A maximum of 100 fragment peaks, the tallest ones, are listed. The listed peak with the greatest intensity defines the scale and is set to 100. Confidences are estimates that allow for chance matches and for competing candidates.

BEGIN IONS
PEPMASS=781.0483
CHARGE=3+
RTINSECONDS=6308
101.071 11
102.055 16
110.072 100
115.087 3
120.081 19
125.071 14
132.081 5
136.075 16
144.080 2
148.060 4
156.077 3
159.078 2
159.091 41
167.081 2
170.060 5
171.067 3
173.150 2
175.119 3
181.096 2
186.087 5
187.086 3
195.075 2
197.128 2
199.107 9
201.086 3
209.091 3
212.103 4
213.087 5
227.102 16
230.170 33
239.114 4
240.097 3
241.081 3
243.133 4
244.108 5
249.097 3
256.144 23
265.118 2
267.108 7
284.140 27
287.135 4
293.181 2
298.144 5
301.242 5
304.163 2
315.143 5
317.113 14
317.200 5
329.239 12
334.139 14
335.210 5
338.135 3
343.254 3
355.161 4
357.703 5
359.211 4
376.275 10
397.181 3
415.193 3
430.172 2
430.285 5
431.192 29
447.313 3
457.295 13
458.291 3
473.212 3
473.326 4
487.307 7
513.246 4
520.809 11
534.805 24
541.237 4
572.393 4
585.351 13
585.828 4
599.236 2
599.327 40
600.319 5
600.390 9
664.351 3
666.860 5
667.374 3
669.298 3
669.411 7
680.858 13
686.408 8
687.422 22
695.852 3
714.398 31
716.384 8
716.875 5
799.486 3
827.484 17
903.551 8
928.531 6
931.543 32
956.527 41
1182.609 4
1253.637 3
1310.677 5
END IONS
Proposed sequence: [TMT6plex]-VQQELEPEAGWQTGQPWE 99%
Chemical formula: C102[13C]4H154N25[15N]O34 | Error: +0.2 ppm | Matched intensity: 35% | Bonds covered: 12 of 17 | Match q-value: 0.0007 | Cleavage: one end was not made by the enzyme
Peak labels: 101.071 immonium Q, 102.055 immonium E, 148.060 y1+, 159.091 immonium W, 230.170 whole tag, 287.135 int(QTG), 301.242 a1+, 315.143 int(AGW), 329.239 b1+, 334.139 y2+, 355.161 int(PEAG), 415.193 int(QTGQ), 431.192 y3+, 457.295 b2+, 473.212 int(GWQT), 541.237 y4-H2O+, 585.351 b3+, 599.236 y5-NH3+, 669.298 int(PEAGWQ), 714.398 b4+, 799.486 a5+, 827.484 b5+, 928.531 a6+, 956.527 b6+, 1182.609 b8+, 1253.637 b9+, 1310.677 b10+

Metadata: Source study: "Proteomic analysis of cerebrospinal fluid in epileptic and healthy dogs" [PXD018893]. Sample origin: Canis lupus familiaris. Experimental condition: material: cerebrospinal fluid. Proteolytic enzyme: trypsin. Mass spectrometer: Q Exactive Plus.